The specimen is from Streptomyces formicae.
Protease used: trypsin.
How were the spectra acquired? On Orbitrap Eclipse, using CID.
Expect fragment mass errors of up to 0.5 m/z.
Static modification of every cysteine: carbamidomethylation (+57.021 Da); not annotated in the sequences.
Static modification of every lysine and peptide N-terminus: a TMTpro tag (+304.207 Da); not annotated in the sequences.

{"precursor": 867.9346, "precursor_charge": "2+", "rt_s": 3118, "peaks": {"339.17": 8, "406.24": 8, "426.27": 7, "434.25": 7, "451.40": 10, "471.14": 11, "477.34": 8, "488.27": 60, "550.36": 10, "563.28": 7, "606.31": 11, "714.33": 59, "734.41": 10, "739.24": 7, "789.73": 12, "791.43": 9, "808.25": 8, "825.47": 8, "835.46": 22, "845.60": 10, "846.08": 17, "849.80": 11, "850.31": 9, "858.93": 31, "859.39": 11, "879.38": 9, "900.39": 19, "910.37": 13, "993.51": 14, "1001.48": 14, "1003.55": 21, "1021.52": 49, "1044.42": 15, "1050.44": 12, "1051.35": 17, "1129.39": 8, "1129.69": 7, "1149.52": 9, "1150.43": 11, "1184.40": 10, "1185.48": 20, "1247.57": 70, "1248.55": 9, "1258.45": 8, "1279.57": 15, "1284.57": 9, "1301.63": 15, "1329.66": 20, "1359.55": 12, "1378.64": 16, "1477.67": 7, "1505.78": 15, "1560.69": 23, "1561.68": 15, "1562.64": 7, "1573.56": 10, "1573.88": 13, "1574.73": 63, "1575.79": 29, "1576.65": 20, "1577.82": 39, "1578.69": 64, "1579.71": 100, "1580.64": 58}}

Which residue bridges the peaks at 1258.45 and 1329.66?
A gap of 71.21 fits alanine (A), residue mass 71.04.

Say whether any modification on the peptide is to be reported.
Nope.

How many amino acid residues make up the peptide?
Peptide length = 12 residues.

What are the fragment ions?
488.27: y4, 714.33: y6, 900.39: y7, 1001.48: y8, 1129.39: y9, 1258.45: y10, 1329.66: y11, 406.24: b1, 477.34: b2, 606.31: b3, 734.41: b4, 835.46: b5, 1021.52: b6, 1247.57: b8, 1560.69: b11, 471.14: y4-NH3, 1003.55: b6-H2O, 993.51: a6, 858.93: p-H2O^2, 1248.55: b8+i, 1561.68: b11+i

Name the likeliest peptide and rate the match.
* TAEQTWPEPSER: near certain

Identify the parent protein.
Secreted protein (KY5_2687c, A0A291Q892), residues 201 to 212.

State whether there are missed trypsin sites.
There are none.

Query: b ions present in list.
b1, b2, b3, b4, b5, b6, b8 and b11.

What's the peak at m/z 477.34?
The ion b2 accounts for m/z 477.34: the first 2 residues (TA), charge 1+.